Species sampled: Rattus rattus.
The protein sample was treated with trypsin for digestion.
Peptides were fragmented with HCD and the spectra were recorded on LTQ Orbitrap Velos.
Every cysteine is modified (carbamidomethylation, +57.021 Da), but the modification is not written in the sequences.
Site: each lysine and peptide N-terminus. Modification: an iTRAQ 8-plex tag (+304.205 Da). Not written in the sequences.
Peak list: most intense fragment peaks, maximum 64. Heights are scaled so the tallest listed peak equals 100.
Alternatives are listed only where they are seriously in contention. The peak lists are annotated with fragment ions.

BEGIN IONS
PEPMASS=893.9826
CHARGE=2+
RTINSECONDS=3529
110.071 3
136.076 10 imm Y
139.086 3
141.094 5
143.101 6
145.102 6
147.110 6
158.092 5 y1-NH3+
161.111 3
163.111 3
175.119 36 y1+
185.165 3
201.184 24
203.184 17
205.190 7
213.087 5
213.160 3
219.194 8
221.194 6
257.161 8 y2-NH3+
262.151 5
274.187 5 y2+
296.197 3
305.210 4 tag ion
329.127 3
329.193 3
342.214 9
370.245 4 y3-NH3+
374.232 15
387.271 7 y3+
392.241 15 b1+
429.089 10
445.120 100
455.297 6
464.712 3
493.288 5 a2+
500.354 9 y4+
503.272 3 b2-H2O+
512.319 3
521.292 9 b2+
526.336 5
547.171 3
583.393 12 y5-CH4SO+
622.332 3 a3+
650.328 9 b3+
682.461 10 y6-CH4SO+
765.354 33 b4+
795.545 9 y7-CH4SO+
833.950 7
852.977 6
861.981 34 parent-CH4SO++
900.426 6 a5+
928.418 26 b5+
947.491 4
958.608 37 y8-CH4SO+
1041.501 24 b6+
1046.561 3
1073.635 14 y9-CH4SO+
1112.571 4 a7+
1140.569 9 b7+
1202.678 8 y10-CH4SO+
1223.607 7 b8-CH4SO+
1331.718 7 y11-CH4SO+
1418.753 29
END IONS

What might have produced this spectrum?
SEEDYLVM[Oxidation]IIVR, probability 0.99

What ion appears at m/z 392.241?
Ion b1+ is the peak at m/z 392.241: the first residue (S), charge 1+.

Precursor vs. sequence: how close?
Calc. m/z 893.9817, error +1.0 ppm.

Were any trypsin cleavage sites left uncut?
No, none.

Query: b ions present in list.
b1, b2, b3, b4, b5, b6 and b7.